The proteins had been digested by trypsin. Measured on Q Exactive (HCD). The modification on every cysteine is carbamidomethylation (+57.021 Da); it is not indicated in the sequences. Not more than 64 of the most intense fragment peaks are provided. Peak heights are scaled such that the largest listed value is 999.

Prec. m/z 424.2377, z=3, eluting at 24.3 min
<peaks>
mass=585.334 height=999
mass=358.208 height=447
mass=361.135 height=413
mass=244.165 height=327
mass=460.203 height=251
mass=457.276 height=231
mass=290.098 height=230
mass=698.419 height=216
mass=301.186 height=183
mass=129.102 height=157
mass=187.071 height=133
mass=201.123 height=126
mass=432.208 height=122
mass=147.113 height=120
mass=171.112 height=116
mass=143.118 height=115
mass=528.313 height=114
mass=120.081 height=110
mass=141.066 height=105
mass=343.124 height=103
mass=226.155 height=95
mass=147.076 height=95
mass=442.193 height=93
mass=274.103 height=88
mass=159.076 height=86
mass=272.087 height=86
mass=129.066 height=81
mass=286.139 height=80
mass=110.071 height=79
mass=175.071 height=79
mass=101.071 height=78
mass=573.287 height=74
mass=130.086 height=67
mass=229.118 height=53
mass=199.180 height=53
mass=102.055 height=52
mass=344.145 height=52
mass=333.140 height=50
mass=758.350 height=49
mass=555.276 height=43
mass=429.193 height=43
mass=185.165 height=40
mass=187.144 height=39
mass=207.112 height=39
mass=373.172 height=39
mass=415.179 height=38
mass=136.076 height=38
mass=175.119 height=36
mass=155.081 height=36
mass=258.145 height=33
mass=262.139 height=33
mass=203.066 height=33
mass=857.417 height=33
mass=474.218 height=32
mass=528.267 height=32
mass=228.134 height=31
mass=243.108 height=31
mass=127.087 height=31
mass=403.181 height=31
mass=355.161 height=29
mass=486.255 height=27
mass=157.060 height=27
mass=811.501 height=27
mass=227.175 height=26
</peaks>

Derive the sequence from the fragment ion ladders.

Since the precursor at m/z 424.2377 has charge 3+, its neutral mass is 1269.691 Da.

y ions in order from the C-terminus, measured from water plus a proton (19.018):
y1 147.113: +128.095 = K
y2 244.165: +97.052 = P
y3 301.186: +57.021 = G
y4 358.208: +57.022 = G
y5 457.276: +99.068 = V
y6 528.313: +71.037 = A
y7 585.334: +57.021 = G
y8 698.419: +113.085 = L/I
y9 811.501: +113.082 = L/I
Delta (MH+ - last y): 459.20 = residues not identified by this step

From a start of one proton (1.007), the b ions read from the N-terminal end:
b2 175.071: +174.064 = tentatively S + S
b3 290.098: +115.027 = D
b4 361.135: +71.037 = A
b5 460.203: +99.068 = V
b6 573.287: +113.084 = L/I

So far the sequence reads <174.064>DAVLLGAVGGPK, with masses in place of the unread parts. Leu and Ile weigh the same, so both are written L.

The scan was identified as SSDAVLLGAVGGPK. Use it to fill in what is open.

SS accounts for the 174.064 gap (calc. 174.064).
Whole peptide: calculated 1269.693 Da, measured 1269.691.

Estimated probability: 99%
Peaks accounted for: 147.113 -> y1, 244.165 -> y2, 301.186 -> y3, 358.208 -> y4, 457.276 -> y5, 528.313 -> y6, 585.334 -> y7, 698.419 -> y8, 811.501 -> y9, 175.071 -> b2, 290.098 -> b3, 361.135 -> b4, 460.203 -> b5, 573.287 -> b6, 129.102 -> y1-H2O, 130.086 -> y1-NH3, 226.155 -> y2-H2O, 157.060 -> b2-H2O, 272.087 -> b3-H2O, 343.124 -> b4-H2O, 442.193 -> b5-H2O, 555.276 -> b6-H2O, 147.076 -> a2, 333.140 -> a4, 432.208 -> a5, 101.071 -> int(GA-CO), 127.087 -> int(GP-CO), 129.066 -> int(GA), 143.118 -> int(AV-CO), 155.081 -> int(GP), 159.076 -> int(DA-CO), 171.112 -> int(AV), 187.071 -> int(DA), 199.180 -> int(LL-CO), 203.066 -> int(SD), 227.175 -> int(LL), 228.134 -> int(GAV), 274.103 -> int(SDA), 286.139 -> int(DAV), 373.172 -> int(SDAV)